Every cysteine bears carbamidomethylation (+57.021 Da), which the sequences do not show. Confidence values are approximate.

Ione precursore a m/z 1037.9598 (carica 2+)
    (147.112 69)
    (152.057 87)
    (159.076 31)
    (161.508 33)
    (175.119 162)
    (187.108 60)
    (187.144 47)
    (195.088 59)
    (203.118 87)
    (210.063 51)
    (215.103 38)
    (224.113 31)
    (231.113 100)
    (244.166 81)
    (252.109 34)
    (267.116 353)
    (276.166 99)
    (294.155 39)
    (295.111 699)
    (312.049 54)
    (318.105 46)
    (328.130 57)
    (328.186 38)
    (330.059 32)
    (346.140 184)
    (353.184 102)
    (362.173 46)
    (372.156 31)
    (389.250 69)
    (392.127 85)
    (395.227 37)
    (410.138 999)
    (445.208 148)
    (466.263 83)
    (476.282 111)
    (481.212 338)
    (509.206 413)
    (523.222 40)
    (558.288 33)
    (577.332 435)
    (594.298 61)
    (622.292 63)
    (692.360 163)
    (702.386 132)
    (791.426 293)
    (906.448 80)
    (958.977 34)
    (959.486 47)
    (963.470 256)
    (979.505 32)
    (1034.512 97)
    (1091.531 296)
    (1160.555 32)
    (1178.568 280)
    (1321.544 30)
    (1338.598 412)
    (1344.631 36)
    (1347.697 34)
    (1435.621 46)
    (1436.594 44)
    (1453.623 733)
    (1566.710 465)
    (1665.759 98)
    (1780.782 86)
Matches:
- M(+15.99)FDVIDCSGAGDVDTSITR - high
Modifications: oxidation on M1
Elemental formula: C84H135N23O34S2
Monoisotopic mass: 2073.8983 Da
Mass error: +3.2 ppm
Taxon: Caenorhabditis elegans
Observed mass: 2073.905 Da
Stretches of unproven order: M1-F2
Assigned peaks: 410.138 is b_3, 1453.623 is y_14, 295.111 is b_2, 1566.710 is y_15, 577.332 is y_5, 509.206 is b_4, 1338.598 is y_13, 267.116 is a_2, 481.212 is a_4, 1091.531 is y_11, 791.426 is y_7, 1178.568 is y_12, 963.470 is y_9, 346.140 is b_3-CH4SO, 692.360 is y_6, 175.119 is y_1, 445.208 is b_4-CH4SO, 476.282 is y_4, 231.113 is b_2-CH4SO, 276.166 is y_2, 1665.759 is y_16, 1034.512 is y_10, 1780.782 is y_17, 392.127 is b_3-H2O, 906.448 is y_8, 389.250 is y_3, 622.292 is b_5, 594.298 is a_5, 187.108 is int. DV-CO, 1435.621 is y_14-H2O, 362.173 is int. FDV, 1436.594 is y_14-NH3, 215.103 is int. DV, 328.186 is int. DVI, 1160.555 is y_12-H2O

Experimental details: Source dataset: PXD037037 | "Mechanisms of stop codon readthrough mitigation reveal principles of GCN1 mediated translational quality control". Organisms in this study: Caenorhabditis elegans and Homo sapiens. Cleavage enzyme: trypsin. The peptide ions were fragmented by HCD; the mass spectrometer was Q Exactive HF.